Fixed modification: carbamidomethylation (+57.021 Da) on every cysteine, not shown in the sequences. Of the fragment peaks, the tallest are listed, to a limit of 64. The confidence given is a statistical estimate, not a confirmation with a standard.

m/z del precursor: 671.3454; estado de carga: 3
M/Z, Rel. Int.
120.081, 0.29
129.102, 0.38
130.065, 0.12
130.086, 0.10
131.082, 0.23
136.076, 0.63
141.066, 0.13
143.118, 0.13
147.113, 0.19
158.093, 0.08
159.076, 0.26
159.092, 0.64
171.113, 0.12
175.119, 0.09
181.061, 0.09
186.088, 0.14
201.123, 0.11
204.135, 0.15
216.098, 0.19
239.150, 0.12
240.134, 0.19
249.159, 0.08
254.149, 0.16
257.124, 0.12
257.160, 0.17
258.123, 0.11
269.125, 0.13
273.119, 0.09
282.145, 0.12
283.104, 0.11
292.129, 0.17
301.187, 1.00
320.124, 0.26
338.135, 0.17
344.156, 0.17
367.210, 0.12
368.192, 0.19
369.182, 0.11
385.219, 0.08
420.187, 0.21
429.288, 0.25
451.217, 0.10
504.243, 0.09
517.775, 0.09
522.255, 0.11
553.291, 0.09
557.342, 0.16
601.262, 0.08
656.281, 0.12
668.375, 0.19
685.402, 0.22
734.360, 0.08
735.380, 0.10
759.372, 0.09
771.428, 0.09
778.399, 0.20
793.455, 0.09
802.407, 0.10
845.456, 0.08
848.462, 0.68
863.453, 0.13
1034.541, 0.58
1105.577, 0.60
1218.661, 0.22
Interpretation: ASQGISSYLAWYQQKPGK (very strong)
Matched intensity: 75%
Bond coverage: 13 of 17
Neutral mass: 2011.014 Da
Order not fixed by the main ion series: A1-S2, S6-Y8, Q14-K15
Fragment matches: 129.102 (y1-H2O); 130.086 (y1-NH3); 131.082 (a2); 136.076 (Y immonium); 141.066 (b2-H2O); 143.118 (internal-GI-CO); 147.113 (y1); 158.093 (internal-QG-CO); 159.076 (b2); 159.092 (W immonium); 171.113 (internal-GI); 186.088 (internal-QG); 201.123 (internal-IS); 204.135 (y2); 216.098 (internal-SQ); 257.124 (internal-QQ); 257.160 (internal-QK); 258.123 (internal-AW); 269.125 (b3-H2O); 273.119 (internal-SQG); 292.129 (internal-YQ); 301.187 (y3); 320.124 (internal-SSY-H2O); 338.135 (internal-SSY); 344.156 (b4); 385.219 (internal-QQK); 420.187 (internal-YQQ); 451.217 (internal-ISSY); 517.775 (y8^2); 553.291 (y9^2); 557.342 (y5); 668.375 (y6-NH3); 685.402 (y6); 778.399 (y13^2); 848.462 (y7); 863.453 (y15^2); 1034.541 (y8); 1105.577 (y9); 1218.661 (y10)

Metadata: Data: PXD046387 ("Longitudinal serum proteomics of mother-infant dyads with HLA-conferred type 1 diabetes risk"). The sample material stems from Homo sapiens. Sample details: material: cord blood serum; clinical group: HLA-conferred type 1 diabetes risk; time: birth. The sample was digested using trypsin. The measurements used Q Exactive HF as the mass spectrometer and HCD for fragmentation.